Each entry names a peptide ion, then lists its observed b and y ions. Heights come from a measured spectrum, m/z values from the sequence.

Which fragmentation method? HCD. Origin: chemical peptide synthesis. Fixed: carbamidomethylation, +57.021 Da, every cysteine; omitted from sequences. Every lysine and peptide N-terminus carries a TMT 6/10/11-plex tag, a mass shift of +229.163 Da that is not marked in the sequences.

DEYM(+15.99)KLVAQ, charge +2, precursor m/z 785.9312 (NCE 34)
147.08 (23.22) "y1", 218.11 (21.42) "y2", 345.20 (100.00) "b1"
474.24 (78.56) "b2", 571.30 (28.56) "b5²⁺", 613.84 (28.56) "y8²⁺"
627.84 (57.13) "b6²⁺", 637.30 (37.50) "b3", 677.38 (46.44) "b7²⁺"
712.90 (23.22) "b8²⁺", 784.34 (3.57) "b4", 787.52 (12.50) "y5"
1353.75 (3.57) "b7"

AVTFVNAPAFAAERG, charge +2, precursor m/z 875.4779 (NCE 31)
232.14 (28.00) "y2", 301.21 (100.00) "b1", 361.18 (5.00) "y3"
400.28 (95.02) "b2", 432.22 (8.00) "y4", 501.32 (56.01) "b3"
503.26 (7.00) "y5", 648.39 (45.00) "b4", 650.33 (5.00) "y6"
721.36 (2.00) "y7", 747.46 (37.99) "b5", 818.42 (41.99) "y8"
837.96 (18.01) "b14²⁺", 861.50 (34.01) "b6", 889.45 (20.00) "y9"
932.54 (42.99) "b7", 1003.50 (37.01) "y10", 1100.63 (6.00) "b9"
1102.56 (24.00) "y11", 1247.70 (3.00) "b10", 1249.63 (21.00) "y12"
1318.74 (3.00) "b11", 1350.68 (37.99) "y13", 1389.77 (1.00) "b12"
1449.75 (17.00) "y14", 1518.82 (2.00) "b13"

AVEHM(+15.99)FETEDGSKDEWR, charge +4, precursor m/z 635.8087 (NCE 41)
175.12 (17.00) "y1", 301.21 (15.00) "b1", 333.69 (58.01) "b4²⁺"
361.20 (29.00) "y2", 400.28 (24.00) "b2", 407.21 (12.00) "b5²⁺"
480.74 (1.00) "b6²⁺", 481.77 (1.00) "y5²⁺", 490.24 (17.00) "y3"
525.28 (1.00) "y6²⁺", 529.32 (100.00) "b3", 545.27 (2.00) "b7²⁺"
553.79 (31.01) "y7²⁺", 605.27 (3.00) "y4", 611.31 (7.00) "y8²⁺"
666.38 (15.00) "b4", 675.83 (5.00) "y9²⁺", 726.35 (12.00) "y10²⁺"
727.35 (2.00) "b15³⁺", 790.87 (7.00) "y11²⁺", 864.41 (8.00) "y12²⁺"
1106.58 (2.00) "y7", 1221.61 (1.00) "y8"

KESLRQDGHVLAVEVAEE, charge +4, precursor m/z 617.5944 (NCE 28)
148.06 (16.66) "y1", 277.10 (5.55) "y2", 536.98 (11.11) "b10³⁺"
574.67 (16.66) "b11³⁺", 598.35 (50.00) "b12³⁺", 631.38 (22.22) "b13³⁺"
674.39 (100.00) "b14³⁺", 707.41 (22.22) "b15³⁺", 731.09 (11.11) "b16³⁺"

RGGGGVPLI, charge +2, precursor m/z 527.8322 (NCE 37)
132.10 (5.00) "y1", 245.19 (14.00) "y2", 307.68 (7.00) "b5²⁺"
342.24 (25.00) "y3", 357.22 (33.01) "b6²⁺", 386.27 (3.00) "b1"
405.74 (100.00) "b7²⁺", 462.28 (32.01) "b8²⁺", 614.36 (14.00) "b5"
713.43 (75.98) "b6", 923.56 (7.00) "b8"

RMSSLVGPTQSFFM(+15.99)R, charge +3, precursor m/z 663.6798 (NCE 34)
175.12 (45.00) "y1", 193.64 (6.00) "b1²⁺", 302.68 (3.00) "b3²⁺"
322.15 (3.00) "y2", 346.19 (42.99) "b4²⁺", 386.27 (5.00) "b1"
402.73 (87.99) "b5²⁺", 452.27 (85.01) "b6²⁺", 469.22 (13.00) "y3"
480.78 (100.00) "b7²⁺", 515.24 (24.00) "y8²⁺", 529.30 (18.99) "b8²⁺"
543.76 (11.00) "y9²⁺", 579.83 (32.01) "b9²⁺", 604.34 (4.00) "b3"
616.29 (13.00) "y4", 643.86 (43.99) "b10²⁺", 687.37 (37.99) "b11²⁺"
691.38 (11.00) "b4", 703.32 (31.01) "y5", 760.91 (22.00) "b12²⁺"
804.46 (49.00) "b5", 831.38 (16.00) "y6", 834.44 (13.00) "b13²⁺"
903.53 (37.99) "b6", 932.43 (15.00) "y7", 960.55 (37.99) "b7"
1029.48 (11.00) "y8", 1086.50 (16.00) "y9"

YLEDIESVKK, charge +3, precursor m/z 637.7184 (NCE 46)
367.27 (3.00) "y2²⁺", 376.28 (58.01) "y1", 393.23 (79.00) "b1"
416.80 (4.00) "y3²⁺", 460.32 (11.00) "y4²⁺", 506.32 (28.00) "b2"
524.84 (4.00) "y5²⁺", 581.38 (11.00) "y6²⁺", 635.36 (20.00) "b3"
638.90 (4.00) "y7²⁺", 733.53 (11.00) "y2", 750.39 (100.00) "b4"
759.96 (5.00) "y9²⁺", 863.47 (15.00) "b5", 919.63 (9.00) "y4"
992.51 (18.01) "b6", 1048.68 (5.00) "y5", 1079.55 (9.00) "b7"
1178.61 (4.00) "b8"

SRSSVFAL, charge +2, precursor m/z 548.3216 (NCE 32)
132.10 (17.00) "y1", 203.14 (26.00) "y2", 317.20 (2.00) "b1"
324.19 (11.00) "b4²⁺", 350.21 (4.00) "y3", 373.72 (16.00) "b5²⁺"
447.26 (77.00) "b6²⁺", 473.30 (3.00) "b2", 482.77 (100.00) "b7²⁺"
647.37 (4.00) "b4", 746.44 (25.00) "b5", 779.44 (2.00) "y7"
893.50 (34.01) "b6", 964.54 (17.00) "b7"

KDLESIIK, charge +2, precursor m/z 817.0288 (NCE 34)
376.28 (100.00) "y1", 472.79 (4.00) "b4²⁺", 489.36 (41.99) "y2"
516.31 (9.00) "b5²⁺", 572.85 (18.99) "b6²⁺", 587.43 (33.01) "b1"
602.44 (13.00) "y3", 629.39 (18.99) "b7²⁺", 689.48 (35.01) "y4"
702.46 (77.98) "b2", 815.54 (13.00) "b3", 818.52 (15.00) "y5"
931.60 (46.00) "y6", 944.58 (35.01) "b4", 1031.61 (17.00) "b5"
1046.63 (20.00) "y7", 1144.70 (26.00) "b6", 1257.78 (27.00) "b7"

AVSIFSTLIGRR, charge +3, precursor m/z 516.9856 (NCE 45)
175.12 (64.01) "y1", 251.17 (3.00) "y4²⁺", 301.21 (32.01) "b1"
307.71 (2.00) "y5²⁺", 331.22 (3.00) "y2", 358.23 (4.00) "y6²⁺"
388.24 (8.00) "y3", 400.28 (40.99) "b2", 401.75 (3.00) "y7²⁺"
475.28 (2.00) "y8²⁺", 487.31 (100.00) "b3", 501.33 (8.00) "y4"
575.34 (3.00) "y10²⁺", 600.39 (37.99) "b4", 614.41 (4.00) "y5"
715.46 (2.00) "y6", 747.46 (10.00) "b5", 802.49 (5.00) "y7"
834.49 (3.00) "b6", 949.56 (3.00) "y8"